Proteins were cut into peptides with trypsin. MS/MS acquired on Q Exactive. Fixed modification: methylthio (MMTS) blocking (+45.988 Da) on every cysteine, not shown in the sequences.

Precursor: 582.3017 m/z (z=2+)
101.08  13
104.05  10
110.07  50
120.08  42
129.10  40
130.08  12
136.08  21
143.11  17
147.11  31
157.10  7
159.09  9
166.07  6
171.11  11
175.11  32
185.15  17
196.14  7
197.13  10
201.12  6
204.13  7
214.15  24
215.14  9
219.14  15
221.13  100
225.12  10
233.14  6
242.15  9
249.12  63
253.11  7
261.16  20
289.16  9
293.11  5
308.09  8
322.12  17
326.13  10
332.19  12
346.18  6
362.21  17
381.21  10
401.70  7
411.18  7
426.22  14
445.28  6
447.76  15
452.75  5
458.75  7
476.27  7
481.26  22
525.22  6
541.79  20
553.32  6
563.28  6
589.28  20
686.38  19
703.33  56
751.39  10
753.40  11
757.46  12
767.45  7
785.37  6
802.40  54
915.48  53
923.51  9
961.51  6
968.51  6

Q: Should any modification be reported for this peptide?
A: No.

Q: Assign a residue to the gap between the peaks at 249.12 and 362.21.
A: The separation is 113.09, consistent with leucine or isoleucine (L/I) at residue mass 113.08.

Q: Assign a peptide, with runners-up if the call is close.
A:
* TFLVNYHNR - 0.99

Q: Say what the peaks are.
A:
* 110.07 = imm H
* 120.08 = imm F
* 221.13 = a2
* 249.12 = b2
* 289.16 = y2
* 362.21 = b3
* 401.70 = y6(2+)
* 426.22 = y3
* 589.28 = y4
* 703.33 = y5
* 785.37 = y6-NH3
* 802.40 = y6
* 915.48 = y7

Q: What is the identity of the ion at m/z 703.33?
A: m/z 703.33 is y5: the last 5 residues (NYHNR), charge 1+.

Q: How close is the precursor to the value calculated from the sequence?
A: The calculated value is m/z 582.3014, and the resulting error is +0.4 ppm.

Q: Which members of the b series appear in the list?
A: b2 and b3.

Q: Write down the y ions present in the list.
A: y2, y3, y4, y5, y6 and y7.